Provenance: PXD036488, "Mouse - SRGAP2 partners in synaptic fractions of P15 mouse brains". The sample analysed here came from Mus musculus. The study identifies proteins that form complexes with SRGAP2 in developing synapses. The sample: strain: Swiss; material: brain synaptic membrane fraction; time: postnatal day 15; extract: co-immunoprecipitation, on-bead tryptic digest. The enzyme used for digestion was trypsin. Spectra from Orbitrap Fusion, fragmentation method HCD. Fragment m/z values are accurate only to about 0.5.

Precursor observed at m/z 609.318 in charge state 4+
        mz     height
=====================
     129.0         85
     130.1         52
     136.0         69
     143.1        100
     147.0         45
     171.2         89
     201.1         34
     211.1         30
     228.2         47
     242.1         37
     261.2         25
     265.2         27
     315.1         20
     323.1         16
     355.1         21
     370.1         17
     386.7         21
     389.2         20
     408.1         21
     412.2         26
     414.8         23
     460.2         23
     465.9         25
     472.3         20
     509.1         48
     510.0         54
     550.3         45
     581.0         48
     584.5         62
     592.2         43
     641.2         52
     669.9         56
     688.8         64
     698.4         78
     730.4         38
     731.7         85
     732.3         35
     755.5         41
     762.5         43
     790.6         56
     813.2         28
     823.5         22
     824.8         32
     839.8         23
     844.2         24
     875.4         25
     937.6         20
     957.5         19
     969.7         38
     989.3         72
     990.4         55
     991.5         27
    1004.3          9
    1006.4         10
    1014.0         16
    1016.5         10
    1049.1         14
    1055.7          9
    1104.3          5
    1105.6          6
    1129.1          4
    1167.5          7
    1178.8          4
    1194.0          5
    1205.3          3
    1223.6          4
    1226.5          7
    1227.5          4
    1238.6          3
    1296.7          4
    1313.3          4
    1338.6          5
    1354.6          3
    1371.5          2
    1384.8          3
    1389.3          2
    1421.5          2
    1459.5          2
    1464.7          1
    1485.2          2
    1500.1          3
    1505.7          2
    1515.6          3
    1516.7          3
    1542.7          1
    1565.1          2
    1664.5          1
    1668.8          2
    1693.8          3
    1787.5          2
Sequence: GIAPASPM[Oxidation]LGNAGNPNKADIPERK, 99%
Formula: C103H172N32O34S; Intensity explained: 30%; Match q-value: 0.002; Species: Mus musculus; Residues whose order the peaks leave open: G1-I2, P4-S6, P7-M8, L9-G10, N11-A12, G13-N14, P15-K17, D19-I20, P21-R23
Labelled peaks: y1 147.0, y4(2+) 265.2, y7(2+) 414.8, y10 1167.5, y10(2+) 584.5, y12 1338.6, y12(2+) 669.9, y14(2+) 762.5, y16 1693.8, y18(2+) 969.7, y22(3+) 755.5, b2 171.2, b3 242.1, b18(2+) 839.8, y1-H2O 129.0, a2 143.1, y19-H2O(2+) or y19-NH3(2+) 1004.3